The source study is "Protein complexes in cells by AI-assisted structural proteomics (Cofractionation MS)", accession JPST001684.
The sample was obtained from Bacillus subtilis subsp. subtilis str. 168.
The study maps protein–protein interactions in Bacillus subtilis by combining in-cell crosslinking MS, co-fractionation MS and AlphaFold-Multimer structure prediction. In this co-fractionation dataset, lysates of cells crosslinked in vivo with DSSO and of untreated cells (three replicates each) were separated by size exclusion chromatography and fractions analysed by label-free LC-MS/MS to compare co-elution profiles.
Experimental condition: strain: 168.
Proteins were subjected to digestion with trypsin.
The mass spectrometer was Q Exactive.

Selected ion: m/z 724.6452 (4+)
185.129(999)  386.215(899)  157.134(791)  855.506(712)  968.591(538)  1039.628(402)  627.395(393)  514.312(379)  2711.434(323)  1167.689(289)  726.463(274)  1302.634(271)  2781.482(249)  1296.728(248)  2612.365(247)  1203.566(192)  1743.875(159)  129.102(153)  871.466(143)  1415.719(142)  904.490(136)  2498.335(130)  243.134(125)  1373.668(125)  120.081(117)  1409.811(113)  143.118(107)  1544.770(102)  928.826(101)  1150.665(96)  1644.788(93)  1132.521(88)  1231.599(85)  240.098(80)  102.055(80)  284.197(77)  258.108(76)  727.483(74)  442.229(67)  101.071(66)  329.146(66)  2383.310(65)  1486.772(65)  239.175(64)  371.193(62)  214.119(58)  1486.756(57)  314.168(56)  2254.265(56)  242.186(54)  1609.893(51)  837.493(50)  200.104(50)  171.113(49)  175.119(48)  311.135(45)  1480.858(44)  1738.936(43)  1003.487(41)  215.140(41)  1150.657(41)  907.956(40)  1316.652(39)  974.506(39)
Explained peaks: immonium Q = 101.071, immonium E = 102.055, immonium F = 120.081, AV-CO internal = 143.118, a2 = 157.134, AV internal = 171.113, y1 = 175.119, b2 = 185.129, QA internal = 200.104, VN internal = 214.119, EL-CO internal = 215.140, EQ-H2O internal = 240.098, LK internal = 242.186, EL internal = 243.134, EQ internal = 258.108, b3 = 284.197, VND internal = 329.146, LEQ internal = 371.193, y4 = 386.215, ALEQ internal = 442.229, y5 = 514.312, y6 = 627.395, y7 = 726.463, y8-H2O = 837.493, y8 = 855.506, y23+++ = 871.466, y24+++ = 904.490, y9 = 968.591, y10 = 1039.628, y11-NH3 = 1150.657, y11 = 1167.689, y12 = 1296.728, y13 = 1409.811, b12 = 1415.719, y14 = 1480.858, b13 = 1486.756, y15 = 1609.893, y16 = 1738.936, y20 = 2254.265, y21 = 2383.310, y22 = 2498.335, y23 = 2612.365, y24 = 2711.434
Shortlist:
  IAVNDELRVFEEALEQAIEVLKPGGR - firm
Mass error: +0.5 ppm; Matched intensity: 80%; Bonds covered: 19 of 25; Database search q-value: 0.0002; Source protein: Ribosomal RNA small subunit methyltransferase H (rsmH, Q07876); Measured neutral mass: 2894.552 Da; Order taken from the database: I1-A2, L7-F10, P23-G25